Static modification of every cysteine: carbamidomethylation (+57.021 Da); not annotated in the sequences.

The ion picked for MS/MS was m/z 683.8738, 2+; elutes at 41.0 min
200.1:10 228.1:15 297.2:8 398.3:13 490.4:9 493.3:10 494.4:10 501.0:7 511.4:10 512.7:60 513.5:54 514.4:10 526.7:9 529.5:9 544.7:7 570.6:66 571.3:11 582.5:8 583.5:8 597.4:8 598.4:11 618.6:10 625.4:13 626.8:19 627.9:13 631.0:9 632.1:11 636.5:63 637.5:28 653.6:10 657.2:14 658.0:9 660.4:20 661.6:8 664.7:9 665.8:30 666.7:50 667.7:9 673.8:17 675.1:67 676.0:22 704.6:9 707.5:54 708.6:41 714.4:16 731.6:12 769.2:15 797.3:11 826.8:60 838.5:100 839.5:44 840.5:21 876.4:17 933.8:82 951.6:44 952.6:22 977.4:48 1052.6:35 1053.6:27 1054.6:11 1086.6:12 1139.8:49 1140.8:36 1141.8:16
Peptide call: NLSTLMAPTYKK
Confidence in the match: very strong
Elemental formula: C61H103N15O18S | Theoretical neutral mass: 1365.7326 Da | Precursor mass error: +0.3 ppm | Explained intensity: 48% | Bond coverage: 7 of 11 | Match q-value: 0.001 | Protein's organism: Homo sapiens | Neutral mass: 1365.733 Da | Peptide ends: one end was not made by the enzyme
Assigned peaks: [(636.5, "y5"), (707.5, "y6"), (838.5, "y7"), (951.6, "y8"), (1052.6, "y9"), (1139.8, "y10"), (570.6, "y10^2"), (626.8, "y11^2"), (228.1, "b2"), (529.5, "b5"), (660.4, "b6"), (297.2, "b3-H2O"), (398.3, "b4-H2O"), (511.4, "b5-H2O"), (714.4, "b7-NH3"), (675.1, "precursor-H2O^2"), (637.5, "y5+i"), (839.5, "y7+i"), (952.6, "y8+i"), (1053.6, "y9+i"), (1140.8, "y10+i")]

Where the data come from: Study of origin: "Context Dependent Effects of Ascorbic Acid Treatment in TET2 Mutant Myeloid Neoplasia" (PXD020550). The sample was sourced from Homo sapiens. The study examines how ascorbic acid restores TET2 dioxygenase activity in TET2-mutant myeloid neoplasia and how lysine acetylation of TET2 modulates this effect. These runs are LC-MS/MS analyses of TET2 protein, ectopically expressed in HEK293T cells and immunoprecipitated, to map lysine acetylation sites. The sample was digested using trypsin. Tandem mass spectra were obtained on LTQ Orbitrap Elite by means of CID fragmentation. Fragments were measured at unit resolution, so match them within 0.5 m/z.